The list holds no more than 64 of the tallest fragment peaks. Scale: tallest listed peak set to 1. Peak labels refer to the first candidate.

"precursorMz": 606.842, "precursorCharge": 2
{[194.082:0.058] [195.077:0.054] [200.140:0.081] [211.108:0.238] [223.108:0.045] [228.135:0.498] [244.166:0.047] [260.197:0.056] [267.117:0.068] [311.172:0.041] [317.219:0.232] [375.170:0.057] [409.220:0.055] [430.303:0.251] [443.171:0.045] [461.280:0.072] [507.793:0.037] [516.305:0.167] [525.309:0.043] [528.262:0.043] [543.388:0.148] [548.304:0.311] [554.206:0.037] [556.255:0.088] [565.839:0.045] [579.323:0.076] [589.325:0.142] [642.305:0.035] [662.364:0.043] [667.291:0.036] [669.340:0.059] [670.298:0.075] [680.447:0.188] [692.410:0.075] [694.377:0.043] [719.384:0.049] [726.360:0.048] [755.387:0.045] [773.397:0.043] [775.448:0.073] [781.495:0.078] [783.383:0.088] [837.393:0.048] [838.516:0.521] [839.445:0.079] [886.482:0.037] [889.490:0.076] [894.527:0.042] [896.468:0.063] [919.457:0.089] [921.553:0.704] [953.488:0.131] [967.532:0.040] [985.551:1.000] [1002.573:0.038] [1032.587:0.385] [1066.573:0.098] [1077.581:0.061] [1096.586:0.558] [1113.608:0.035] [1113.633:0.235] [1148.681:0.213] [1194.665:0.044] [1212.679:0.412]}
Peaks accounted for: 260.20 y2, 317.22 y3, 430.30 y4, 543.39 y5, 680.45 y6, 781.50 y7, 838.52 y8, 985.55 y9, 1113.61 y10, 228.14 b2, 375.17 b3, 670.30 b6, 783.38 b7, 896.47 b8, 953.49 b9, 1066.57 b10, 921.55 y9-CH4SO, 967.53 y9-H2O, 1096.59 y10-NH3, 548.30 y10-H2O^2, 211.11 b2-NH3, 311.17 b3-CH4SO, 719.38 b7-CH4SO, 889.49 b9-CH4SO, 1002.57 b10-CH4SO, 200.14 a2, 642.31 a6, 755.39 a7, 1212.68 prec, 409.22 internal GTHI, 443.17 internal M[Oxidation]GTH
Candidate peptides:
  VQM[Oxidation]GTHILGIK, probability 0.99
Calculated mass: 1211.6696 Da | Bonds covered: 10 of 10 | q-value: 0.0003 | Measured neutral mass: 1211.669 Da | Peptide ends: one end was not made by the enzyme | Residues the ladder does not order: none

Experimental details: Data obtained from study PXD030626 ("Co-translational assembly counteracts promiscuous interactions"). The analysed material came from Saccharomyces cerevisiae. Sample details: material: affinity pull-down eluate. The peptides result from digestion with trypsin. Tandem mass spectra were obtained on Orbitrap Fusion Lumos. The software merged each recognised isotope cluster into one peak at charge 1.